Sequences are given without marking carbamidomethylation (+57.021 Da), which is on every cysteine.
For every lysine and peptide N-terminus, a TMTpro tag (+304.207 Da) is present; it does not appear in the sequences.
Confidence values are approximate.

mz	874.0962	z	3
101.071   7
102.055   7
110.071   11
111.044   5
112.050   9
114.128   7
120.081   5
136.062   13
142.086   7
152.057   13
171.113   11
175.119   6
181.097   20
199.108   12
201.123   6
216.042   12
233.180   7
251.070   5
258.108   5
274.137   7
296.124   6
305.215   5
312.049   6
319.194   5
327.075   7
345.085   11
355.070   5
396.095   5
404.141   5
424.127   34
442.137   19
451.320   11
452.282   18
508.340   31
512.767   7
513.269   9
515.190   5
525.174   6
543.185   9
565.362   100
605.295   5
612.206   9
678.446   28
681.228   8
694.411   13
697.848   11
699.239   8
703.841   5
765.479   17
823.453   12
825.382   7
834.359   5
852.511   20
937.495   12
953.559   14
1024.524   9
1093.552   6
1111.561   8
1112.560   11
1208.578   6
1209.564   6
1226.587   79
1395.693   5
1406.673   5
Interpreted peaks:
102.055 imm(E)
120.081 imm(F)
171.113 internal LG
181.097 internal PT-H2O
199.108 internal PT
201.123 internal SL
216.042 imm(Y(ph))
305.215 tag ion
327.075 internal TY(ph)-H2O
345.085 internal TY(ph)
404.141 internal NSSD
424.127 internal PTY(ph)-H2O
442.137 internal PTY(ph)
451.320 y1
452.282 b1
508.340 y2
543.185 internal PTY(ph)T
565.362 b2
678.446 y4
694.411 b3
697.848 y10^2
765.479 y5
823.453 b4
852.511 y6
937.495 b5
953.559 y7
1024.524 b6
1093.552 b7-H2O
1111.561 b7
1208.578 b8-H2O
1209.564 b8-NH3
1226.587 b8
1406.673 b10-H2O
Sequences that fit: {"FLEENSSDPTY(ph)TSSLGGK": "65%", "FLEENSSDPT(ph)YTSSLGGK": "35%"}
From protein: Ephrin type-B receptor 4 (EPHB4, P54760)
Taxon: Homo sapiens

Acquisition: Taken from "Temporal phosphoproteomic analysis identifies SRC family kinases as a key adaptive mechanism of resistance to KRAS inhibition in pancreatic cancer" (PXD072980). Biological source: Homo sapiens. Experimental condition: material: pancreatic cancer cells. Protease used: trypsin. Instrument: Orbitrap Exploris 480 (fragmentation by HCD).